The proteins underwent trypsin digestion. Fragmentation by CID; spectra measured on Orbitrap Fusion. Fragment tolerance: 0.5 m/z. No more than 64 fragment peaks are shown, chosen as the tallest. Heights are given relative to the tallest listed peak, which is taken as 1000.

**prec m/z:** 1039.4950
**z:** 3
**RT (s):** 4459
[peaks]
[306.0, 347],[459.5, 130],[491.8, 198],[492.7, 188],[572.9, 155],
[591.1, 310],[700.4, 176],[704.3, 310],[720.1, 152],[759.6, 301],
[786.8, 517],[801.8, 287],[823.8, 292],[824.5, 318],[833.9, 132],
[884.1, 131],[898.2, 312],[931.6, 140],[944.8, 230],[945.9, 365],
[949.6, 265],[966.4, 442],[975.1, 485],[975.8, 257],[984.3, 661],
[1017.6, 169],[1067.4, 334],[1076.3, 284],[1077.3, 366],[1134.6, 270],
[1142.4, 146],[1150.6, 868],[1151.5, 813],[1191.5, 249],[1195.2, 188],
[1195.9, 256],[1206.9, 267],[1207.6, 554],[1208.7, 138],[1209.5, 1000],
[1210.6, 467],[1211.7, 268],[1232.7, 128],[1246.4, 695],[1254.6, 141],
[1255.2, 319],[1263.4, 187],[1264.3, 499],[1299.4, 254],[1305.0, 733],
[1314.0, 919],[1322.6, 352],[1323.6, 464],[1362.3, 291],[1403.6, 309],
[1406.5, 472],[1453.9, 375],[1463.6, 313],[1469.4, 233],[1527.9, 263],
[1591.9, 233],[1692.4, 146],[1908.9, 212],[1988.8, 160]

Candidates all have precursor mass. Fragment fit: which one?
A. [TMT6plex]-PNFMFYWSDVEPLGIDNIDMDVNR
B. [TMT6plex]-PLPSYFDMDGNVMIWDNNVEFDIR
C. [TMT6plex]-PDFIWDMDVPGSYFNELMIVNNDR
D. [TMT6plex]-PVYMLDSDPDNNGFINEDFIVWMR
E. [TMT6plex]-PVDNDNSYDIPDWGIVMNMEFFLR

Answer: D
Matched b and y ions: 0 for A, 0 for B, 4 for C, 15 for D and 4 for E.

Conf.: 99%
Fragment ions: y2 at 306.0 | y4 at 591.1 | y5 at 704.3 | y7 at 966.4 | y9 at 1209.5 | y10 at 1322.6 | y16++ at 984.3 | y19++ at 1142.4 | b8 at 1150.6 | b13++ at 824.5 | b14++ at 898.2 | b19++ at 1206.9 | b20++ at 1263.4 | b22++ at 1406.5 | y9-H2O at 1191.5 | b12-H2O++ at 786.8 | b20-H2O++ at 1254.6 | b17++ or y18-H2O++ at 1076.3 | y9 M+1 at 1210.6